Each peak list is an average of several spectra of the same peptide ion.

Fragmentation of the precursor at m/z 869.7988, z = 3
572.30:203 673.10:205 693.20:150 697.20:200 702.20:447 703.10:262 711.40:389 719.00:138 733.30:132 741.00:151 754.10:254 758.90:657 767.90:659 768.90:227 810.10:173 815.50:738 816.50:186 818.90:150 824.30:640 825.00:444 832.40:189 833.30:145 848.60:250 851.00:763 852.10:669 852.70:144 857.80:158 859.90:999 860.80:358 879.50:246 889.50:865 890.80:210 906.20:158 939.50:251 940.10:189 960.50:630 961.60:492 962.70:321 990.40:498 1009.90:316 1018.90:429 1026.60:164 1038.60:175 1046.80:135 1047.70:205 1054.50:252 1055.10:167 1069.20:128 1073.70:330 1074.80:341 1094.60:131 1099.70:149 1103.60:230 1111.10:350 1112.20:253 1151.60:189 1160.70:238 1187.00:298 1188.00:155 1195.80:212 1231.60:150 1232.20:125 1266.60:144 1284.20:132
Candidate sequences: {"EGAELEFEHELHLLAGFLGLIAAK": 0.99}
Elemental formula: C121H187N29O35; Theoretical neutral mass: 2606.3744 Da; Intensity explained: 40%; Bonds covered: 12 of 23; Protein match: Fatty acid synthase subunit beta (fas1, Q9UUG0); Position in protein: 57-80; Species: Schizosaccharomyces pombe; Order not fixed by the main ion series: E1-E4, F7-E10, L11-H12, F17-L18, G19-L20, I21-A22, A23-K24
Assignments: b15 2+ = 859.90 | y9 = 889.50 | b13 2+ = 767.90 | b14 2+ = 824.30 | y10 = 960.50 | y18 2+ = 990.40 | y10 iso1 = 961.60 | b18 2+ = 1018.90 | b12 2+ = 711.40 | y20 2+ = 1111.10 | y11 = 1073.70 | y19 2+ = 1054.50 | b20 2+ = 1103.60 | b22 2+ = 1195.80 | y6 = 572.30 | y8 = 832.40 | b11-H2O = 1266.60 | y14 2+ = 719.00

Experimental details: Organism: Schizosaccharomyces pombe. Peptides were fragmented with CID. Fragment tolerance: 0.5 m/z.